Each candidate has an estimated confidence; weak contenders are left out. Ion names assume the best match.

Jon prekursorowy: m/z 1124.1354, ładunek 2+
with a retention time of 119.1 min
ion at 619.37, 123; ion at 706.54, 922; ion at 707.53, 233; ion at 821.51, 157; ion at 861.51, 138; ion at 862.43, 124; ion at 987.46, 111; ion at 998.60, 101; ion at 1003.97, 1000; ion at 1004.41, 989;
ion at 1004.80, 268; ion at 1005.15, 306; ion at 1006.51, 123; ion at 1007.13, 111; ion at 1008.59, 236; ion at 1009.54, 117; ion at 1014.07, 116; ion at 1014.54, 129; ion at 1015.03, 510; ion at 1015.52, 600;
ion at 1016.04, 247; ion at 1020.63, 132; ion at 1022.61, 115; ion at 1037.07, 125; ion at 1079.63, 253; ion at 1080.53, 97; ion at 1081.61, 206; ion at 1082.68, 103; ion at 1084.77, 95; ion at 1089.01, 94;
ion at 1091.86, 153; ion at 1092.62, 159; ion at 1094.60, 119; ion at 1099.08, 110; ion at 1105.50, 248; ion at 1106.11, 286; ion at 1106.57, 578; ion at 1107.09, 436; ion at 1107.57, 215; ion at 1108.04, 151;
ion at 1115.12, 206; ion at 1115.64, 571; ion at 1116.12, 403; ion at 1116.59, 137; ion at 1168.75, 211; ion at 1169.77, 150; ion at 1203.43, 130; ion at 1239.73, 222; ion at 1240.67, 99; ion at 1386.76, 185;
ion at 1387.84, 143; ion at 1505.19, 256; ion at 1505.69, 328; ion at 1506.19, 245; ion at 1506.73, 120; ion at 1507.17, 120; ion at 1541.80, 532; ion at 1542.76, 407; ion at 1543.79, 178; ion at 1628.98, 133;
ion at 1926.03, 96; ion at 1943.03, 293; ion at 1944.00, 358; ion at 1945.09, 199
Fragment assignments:
619.37 b3
706.54 y3
707.53 y3 iso1
821.51 y4
861.51 b5
1008.59 b6
1009.54 b6 iso1
1037.07 b13++
1079.63 b7
1080.53 b7 iso1
1081.61 y6
1082.68 y6 iso1
1115.12 prec-H2O++
1116.12 prec-NH3++
1168.75 y7
1169.77 y7 iso1
1239.73 y8
1240.67 y8 iso1
1386.76 y9
1387.84 y9 iso1
1541.80 b11
1542.76 b11 iso1
1628.98 y11
Interpretation: (itraq8)-SLNNQFASFIDK(itraq8)VR [99%]
Modified residues: an iTRAQ 8-plex tag on the N-terminus and an iTRAQ 8-plex tag on K12 | Chemical formula: C87[13C]14H163N27[15N]2O28 | Mass error: -3.1 ppm | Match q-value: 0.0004 | Protein match: Keratin, type II cytoskeletal 1 (KRT1, P04264) | Protein positions: 186-199 | Species: Homo sapiens | Observed mass: 2246.256 Da | Stretches of unproven order: S1-N3, N4-Q5, F9-I10, K12-V13

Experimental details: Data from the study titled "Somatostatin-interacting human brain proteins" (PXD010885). The biological material was derived from Homo sapiens. Cleaved with trypsin. The fragmentation method was CID, and the measurements were made on Orbitrap Fusion ETD. Fragment m/z values are accurate only to about 0.5.